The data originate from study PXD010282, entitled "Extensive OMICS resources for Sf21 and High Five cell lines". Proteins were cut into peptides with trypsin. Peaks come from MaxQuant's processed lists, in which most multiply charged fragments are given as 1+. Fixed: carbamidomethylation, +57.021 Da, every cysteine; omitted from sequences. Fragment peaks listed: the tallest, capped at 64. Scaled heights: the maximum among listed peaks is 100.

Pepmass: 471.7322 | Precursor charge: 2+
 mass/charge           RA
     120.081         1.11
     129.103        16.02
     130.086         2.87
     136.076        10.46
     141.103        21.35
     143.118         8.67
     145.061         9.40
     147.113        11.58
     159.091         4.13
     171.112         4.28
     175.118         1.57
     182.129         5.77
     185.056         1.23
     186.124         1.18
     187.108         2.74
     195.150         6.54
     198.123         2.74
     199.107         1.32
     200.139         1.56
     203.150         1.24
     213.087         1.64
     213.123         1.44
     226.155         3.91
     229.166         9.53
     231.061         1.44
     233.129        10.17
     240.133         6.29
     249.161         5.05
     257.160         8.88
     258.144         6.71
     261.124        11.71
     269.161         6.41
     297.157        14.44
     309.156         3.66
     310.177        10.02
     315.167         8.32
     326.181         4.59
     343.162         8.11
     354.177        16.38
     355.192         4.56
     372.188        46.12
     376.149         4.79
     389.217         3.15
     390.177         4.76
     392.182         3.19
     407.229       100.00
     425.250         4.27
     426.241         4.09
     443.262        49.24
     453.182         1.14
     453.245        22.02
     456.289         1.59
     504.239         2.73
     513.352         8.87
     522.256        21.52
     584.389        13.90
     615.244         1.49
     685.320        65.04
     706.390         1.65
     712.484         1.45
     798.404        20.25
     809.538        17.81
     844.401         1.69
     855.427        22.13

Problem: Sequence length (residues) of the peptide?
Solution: It has 8 residues.

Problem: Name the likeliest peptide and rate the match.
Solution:
#1 SGLYDPYK [confident]

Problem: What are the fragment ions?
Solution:
129.103: y1-H2O
130.086: y1-NH3
136.076: imm. Y
143.118: int. GL-CO
145.061: b2
147.113: y1
171.112: int. GL
213.087: int. DP
233.129: int. PY-CO
240.133: b3-H2O
258.144: b3
261.124: int. PY
310.177: y2
343.162: y5^2
376.149: int. YDP
389.217: y3-H2O
392.182: int. LYD
407.229: y3
522.256: y4
685.320: y5
798.404: y6
855.427: y7

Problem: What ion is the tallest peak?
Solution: m/z 407.229: y3, the last 3 residues (PYK), charge 1+.

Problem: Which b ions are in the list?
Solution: b2 and b3.

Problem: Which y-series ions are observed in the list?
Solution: y1, y2, y3, y4, y5, y6 and y7.

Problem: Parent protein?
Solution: Nuclear nucleic acid-binding protein C1D (LOC118267511, A0A2H1VZ27, Spodoptera frugiperda), residues 120 to 127.